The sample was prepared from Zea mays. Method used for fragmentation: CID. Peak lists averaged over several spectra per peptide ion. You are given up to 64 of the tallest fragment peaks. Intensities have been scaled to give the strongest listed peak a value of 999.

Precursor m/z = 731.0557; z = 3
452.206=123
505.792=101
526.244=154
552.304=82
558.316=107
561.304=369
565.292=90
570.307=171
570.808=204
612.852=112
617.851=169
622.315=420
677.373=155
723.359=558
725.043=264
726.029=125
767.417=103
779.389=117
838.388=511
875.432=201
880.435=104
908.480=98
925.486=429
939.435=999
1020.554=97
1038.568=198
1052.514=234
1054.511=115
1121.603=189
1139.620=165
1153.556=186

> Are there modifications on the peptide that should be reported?
Yes (oxidation on M19).

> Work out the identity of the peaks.
ion	m/z
y4	452.21
y5 +I	565.29
y6 +G	622.32
y7 +T	723.36
y8 +D	838.39
y9 +T	939.44
y10 +I	1052.51
y11 +T	1153.56
b7	767.42
b9 +GT	925.49
b10 +I	1038.57
b11 +T	1139.62
b11^2	570.31
b13^2 +IT	677.37
y6-CH4SO	558.32
y9-CH4SO	875.43
b10-H2O	1020.55
b11-H2O	1121.60
b11-H2O^2	561.30
b12-H2O^2	617.85
precursor-H2O^3	725.04
internal-PDLEA	526.24
b11^2 isotope	570.81

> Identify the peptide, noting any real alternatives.
IKPDLEAGTITITDTGIGM(+15.99)TK (99%)